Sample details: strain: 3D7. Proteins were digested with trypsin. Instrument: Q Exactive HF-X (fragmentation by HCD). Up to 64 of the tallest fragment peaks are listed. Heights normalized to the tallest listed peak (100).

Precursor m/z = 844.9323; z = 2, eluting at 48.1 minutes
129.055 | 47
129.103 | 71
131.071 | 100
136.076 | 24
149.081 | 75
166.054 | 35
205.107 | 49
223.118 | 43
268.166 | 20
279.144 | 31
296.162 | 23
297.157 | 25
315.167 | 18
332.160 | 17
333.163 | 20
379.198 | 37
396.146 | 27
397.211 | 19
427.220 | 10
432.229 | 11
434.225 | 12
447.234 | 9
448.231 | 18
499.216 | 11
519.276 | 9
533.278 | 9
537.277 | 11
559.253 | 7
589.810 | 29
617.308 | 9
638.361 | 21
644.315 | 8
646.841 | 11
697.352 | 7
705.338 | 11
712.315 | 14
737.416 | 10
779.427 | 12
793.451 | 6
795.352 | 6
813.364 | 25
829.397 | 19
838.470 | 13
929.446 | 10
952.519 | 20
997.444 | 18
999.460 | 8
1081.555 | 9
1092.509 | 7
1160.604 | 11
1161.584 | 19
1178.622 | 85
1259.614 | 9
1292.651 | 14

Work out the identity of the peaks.
638.361: y5 | 737.416: y6 | 838.470: y7 | 952.519: y8 | 1081.555: y9 | 1178.622: y10 | 589.810: y10++ | 1292.651: y11 | 646.841: y11++ | 697.352: y12++ | 296.162: b3 | 397.211: b4 | 1160.604: y10-H2O | 1161.584: y10-NH3 | 379.198: b4-H2O | 268.166: a3 | 297.157: int(NTV-H2O) | 315.167: int(NTV) | 136.076: imm(Y)

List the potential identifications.
(-17.03)-QAITNPENTVYATKR (high)

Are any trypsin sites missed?
Number missed: 1, directly after K14.